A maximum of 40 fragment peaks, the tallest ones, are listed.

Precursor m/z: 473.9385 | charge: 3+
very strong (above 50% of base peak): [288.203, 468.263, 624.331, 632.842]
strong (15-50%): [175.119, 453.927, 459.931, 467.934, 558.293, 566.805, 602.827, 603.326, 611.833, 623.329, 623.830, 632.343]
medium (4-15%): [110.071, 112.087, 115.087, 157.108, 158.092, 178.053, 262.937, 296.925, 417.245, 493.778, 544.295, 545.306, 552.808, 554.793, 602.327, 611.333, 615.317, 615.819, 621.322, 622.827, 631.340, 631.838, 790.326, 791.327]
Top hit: [TMTpro]-ERERQELR
How sure: 0.99
Modifications: a TMTpro tag on the N-terminus
Elemental formula: C52[13C]7H103N19[15N]2O19
Theoretical neutral mass: 1418.7915 Da
Error: +1.6 ppm
Bond coverage: 5 of 7
Neutral mass: 1418.794 Da
Peak annotations:
- 175.119: y1
- 288.203: y2
- 417.245: y3
- 545.306: y4
- 493.778: y7++
- 566.805: b6++
- 157.108: y1-H2O
- 158.092: y1-NH3
- 558.293: b6-NH3++
- 467.934: precursor-H2O+++
- 468.263: precursor-NH3+++
- 112.087: imm(R-NH3)

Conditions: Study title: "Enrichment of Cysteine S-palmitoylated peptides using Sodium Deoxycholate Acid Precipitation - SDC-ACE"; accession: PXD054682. Species in the dataset: Acyrthosiphon pisum and Mus musculus. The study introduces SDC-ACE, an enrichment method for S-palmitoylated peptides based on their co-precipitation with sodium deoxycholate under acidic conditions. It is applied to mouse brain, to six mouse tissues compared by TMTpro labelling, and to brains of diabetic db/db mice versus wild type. Digestion was done with trypsin. Fragmentation used: HCD.